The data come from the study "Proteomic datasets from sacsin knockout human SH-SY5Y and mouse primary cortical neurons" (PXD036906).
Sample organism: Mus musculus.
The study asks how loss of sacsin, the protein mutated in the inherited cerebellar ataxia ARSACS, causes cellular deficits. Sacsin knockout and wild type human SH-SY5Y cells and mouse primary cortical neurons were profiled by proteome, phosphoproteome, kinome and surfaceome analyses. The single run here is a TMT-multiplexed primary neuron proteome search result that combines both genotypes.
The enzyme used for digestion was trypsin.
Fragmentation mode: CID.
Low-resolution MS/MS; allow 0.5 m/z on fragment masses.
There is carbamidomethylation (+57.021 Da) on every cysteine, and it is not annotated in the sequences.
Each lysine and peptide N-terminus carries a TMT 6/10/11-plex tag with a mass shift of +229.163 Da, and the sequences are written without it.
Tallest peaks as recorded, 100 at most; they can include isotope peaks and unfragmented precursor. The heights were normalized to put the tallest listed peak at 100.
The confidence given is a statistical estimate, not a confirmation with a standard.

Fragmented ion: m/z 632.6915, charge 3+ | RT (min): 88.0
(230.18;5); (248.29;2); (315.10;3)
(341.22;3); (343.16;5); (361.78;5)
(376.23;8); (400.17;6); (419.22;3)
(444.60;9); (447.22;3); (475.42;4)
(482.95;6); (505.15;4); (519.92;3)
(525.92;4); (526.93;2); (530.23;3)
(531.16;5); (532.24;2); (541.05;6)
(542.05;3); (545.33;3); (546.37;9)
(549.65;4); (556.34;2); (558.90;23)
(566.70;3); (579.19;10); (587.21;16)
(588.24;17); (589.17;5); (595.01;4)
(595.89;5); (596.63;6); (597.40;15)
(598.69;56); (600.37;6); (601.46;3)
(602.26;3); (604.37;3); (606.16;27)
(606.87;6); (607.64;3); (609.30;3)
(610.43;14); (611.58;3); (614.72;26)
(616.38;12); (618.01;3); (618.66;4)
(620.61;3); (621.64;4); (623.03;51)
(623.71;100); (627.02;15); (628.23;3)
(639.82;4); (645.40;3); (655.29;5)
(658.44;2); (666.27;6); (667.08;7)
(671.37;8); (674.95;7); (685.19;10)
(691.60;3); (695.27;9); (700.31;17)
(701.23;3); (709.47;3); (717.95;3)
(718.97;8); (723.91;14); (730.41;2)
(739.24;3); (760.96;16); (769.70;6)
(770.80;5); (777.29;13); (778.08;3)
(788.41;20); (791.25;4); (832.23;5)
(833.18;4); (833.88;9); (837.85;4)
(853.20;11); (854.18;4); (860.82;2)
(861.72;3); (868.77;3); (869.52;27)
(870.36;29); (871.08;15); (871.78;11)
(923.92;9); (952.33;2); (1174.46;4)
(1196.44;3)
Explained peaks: 376.23 (y1); 587.21 (y3); 700.31 (y4); 606.16 (y8^2); 777.29 (y12^2); 343.16 (b1); 400.17 (b2); 556.34 (b4); 685.19 (b5); 832.23 (b6); 1196.44 (b9); 598.69 (b9^2); 760.96 (b12^2); 597.40 (y8-18^2); 315.10 (a1); 701.23 (y4 13C); 833.18 (b6 13C)
Best hit: LGGVEFNIDLPNK + a sodium ion in place of a proton (+21.982 Da) (site open)
Confidence: low, 40%
Close rivals: none found
Measured neutral mass: 1895.053 Da